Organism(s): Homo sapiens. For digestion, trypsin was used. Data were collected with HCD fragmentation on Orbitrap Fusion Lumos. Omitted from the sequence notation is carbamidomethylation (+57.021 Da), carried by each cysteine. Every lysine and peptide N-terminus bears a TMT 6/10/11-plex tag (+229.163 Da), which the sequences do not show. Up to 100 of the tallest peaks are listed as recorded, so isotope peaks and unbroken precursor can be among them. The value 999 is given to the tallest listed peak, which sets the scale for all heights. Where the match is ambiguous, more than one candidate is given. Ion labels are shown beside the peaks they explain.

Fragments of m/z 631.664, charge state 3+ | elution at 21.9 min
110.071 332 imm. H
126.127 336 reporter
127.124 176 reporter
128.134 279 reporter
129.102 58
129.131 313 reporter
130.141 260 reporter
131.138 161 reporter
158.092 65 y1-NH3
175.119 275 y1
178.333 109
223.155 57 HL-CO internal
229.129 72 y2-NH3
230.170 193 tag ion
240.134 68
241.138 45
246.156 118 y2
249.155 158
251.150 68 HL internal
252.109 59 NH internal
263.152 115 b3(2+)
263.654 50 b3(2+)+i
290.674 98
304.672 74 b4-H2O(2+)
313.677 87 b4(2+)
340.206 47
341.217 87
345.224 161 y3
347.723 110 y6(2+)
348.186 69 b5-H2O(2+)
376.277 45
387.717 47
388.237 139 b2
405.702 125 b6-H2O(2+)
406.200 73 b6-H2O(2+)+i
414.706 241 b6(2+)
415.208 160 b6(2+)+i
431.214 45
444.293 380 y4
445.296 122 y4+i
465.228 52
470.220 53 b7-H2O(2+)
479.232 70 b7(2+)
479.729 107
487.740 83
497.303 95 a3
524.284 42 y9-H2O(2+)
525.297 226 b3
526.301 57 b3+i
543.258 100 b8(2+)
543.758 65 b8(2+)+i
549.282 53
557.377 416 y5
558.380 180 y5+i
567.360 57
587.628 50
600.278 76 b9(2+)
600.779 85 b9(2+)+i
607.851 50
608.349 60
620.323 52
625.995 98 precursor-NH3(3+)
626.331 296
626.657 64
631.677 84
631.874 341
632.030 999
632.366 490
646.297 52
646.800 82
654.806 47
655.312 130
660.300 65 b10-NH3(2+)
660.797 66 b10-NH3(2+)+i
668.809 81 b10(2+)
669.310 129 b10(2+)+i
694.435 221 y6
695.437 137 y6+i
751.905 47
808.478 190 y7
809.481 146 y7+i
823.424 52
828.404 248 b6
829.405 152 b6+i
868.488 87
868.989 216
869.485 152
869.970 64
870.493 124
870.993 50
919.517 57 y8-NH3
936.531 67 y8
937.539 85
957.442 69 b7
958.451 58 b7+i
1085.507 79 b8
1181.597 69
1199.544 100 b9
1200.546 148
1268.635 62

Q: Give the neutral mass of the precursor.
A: M = (m/z − 1.00728) × 3 = 1891.970 Da.

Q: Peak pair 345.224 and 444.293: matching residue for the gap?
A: The gap equals 99.069 and corresponds to valine (V), which has a residue mass of 99.068.

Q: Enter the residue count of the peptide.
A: Residue count: 15.

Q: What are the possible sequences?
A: GTHTSDEQNHLVVAR
Confidence: 99%

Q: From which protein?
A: Histone-binding protein RBBP7 (RBBP7, Q16576), residues 68 to 82.

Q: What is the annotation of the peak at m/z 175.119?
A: That peak, m/z 175.119, is y1: the last residue (R), charge 1+.

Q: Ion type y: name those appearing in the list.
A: y1, y2, y3, y4, y5, y6, y7 and y8.

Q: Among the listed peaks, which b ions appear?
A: b2, b3, b4, b6, b7, b8, b9 and b10.